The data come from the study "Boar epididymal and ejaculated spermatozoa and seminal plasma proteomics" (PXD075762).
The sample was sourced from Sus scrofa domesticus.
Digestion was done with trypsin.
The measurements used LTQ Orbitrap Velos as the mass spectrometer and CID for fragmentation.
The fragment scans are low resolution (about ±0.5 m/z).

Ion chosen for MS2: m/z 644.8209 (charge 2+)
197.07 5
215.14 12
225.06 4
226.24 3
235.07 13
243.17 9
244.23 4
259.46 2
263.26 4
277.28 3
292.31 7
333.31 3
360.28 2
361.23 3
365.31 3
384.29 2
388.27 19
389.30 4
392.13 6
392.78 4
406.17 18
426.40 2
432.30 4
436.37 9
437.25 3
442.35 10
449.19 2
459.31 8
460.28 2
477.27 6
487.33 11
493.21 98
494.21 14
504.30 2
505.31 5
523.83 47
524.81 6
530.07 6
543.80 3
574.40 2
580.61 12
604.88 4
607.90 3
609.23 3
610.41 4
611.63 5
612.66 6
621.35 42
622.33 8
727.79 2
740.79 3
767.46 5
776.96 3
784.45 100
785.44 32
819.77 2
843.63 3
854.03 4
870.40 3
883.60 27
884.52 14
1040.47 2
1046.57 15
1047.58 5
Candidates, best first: {"EIYVYKGC(+57.02)TR": 0.99}
Monoisotopic mass: 1287.6282 Da | Explained intensity: 78% | Bonds covered: 7 of 9 | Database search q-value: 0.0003
Ions assigned:
- 215.14: a2
- 243.17: b2
- 388.27: b3-H2O
- 389.30: b3-H2O M+1
- 392.78: y6++
- 406.17: b3
- 436.37: y3
- 437.25: y3 M+1
- 442.35: y7++
- 477.27: a4
- 487.33: b4-H2O
- 493.21: y4
- 494.21: y4 M+1
- 505.31: b4
- 523.83: y8++
- 580.61: y9++
- 621.35: y5
- 622.33: y5 M+1
- 767.46: y6-NH3
- 784.45: y6
- 785.44: y6 M+1
- 883.60: y7
- 884.52: y7 M+1
- 1046.57: y8
- 1047.58: y8 M+1